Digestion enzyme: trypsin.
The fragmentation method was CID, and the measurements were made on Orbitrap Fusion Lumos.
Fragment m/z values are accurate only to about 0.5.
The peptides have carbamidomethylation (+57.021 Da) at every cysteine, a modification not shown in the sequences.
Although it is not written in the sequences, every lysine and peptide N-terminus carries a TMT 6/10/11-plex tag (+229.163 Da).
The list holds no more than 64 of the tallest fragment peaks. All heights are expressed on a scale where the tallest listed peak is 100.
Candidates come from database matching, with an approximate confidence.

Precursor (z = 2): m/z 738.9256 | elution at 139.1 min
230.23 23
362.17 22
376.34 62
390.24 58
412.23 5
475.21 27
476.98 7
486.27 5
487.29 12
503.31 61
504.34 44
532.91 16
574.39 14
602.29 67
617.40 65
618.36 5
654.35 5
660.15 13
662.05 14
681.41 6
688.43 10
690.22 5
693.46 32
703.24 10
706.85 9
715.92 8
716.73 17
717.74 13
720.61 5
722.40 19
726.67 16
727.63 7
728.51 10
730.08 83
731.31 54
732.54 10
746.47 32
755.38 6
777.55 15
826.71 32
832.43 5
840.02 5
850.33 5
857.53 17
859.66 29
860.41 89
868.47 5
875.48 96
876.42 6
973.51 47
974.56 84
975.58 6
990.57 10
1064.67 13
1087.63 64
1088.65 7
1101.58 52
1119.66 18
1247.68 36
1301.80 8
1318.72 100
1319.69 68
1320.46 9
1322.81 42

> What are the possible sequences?
CLVEELQK (0.99)

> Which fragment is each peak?
* 362.17 = a1
* 376.34 = y1
* 390.24 = b1
* 475.21 = a2
* 487.29 = y2-NH3
* 503.31 = b2
* 504.34 = y2
* 574.39 = a3
* 602.29 = b3
* 617.40 = y3
* 618.36 = y3 isotope
* 728.51 = y4-H2O
* 730.08 = p-H2O++
* 746.47 = y4
* 832.43 = a5
* 857.53 = y5-H2O
* 860.41 = b5
* 875.48 = y5
* 876.42 = y5 isotope
* 973.51 = b6
* 974.56 = y6
* 975.58 = y6 isotope
* 1087.63 = y7
* 1088.65 = y7 isotope
* 1101.58 = b7

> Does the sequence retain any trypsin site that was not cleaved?
None were missed.

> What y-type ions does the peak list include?
y1, y2, y3, y4, y5, y6 and y7.

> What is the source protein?
Cytochrome P450 2C23 (Cyp2c23, P24470), residues 155 to 162; number of other genes with the same peptide: 1.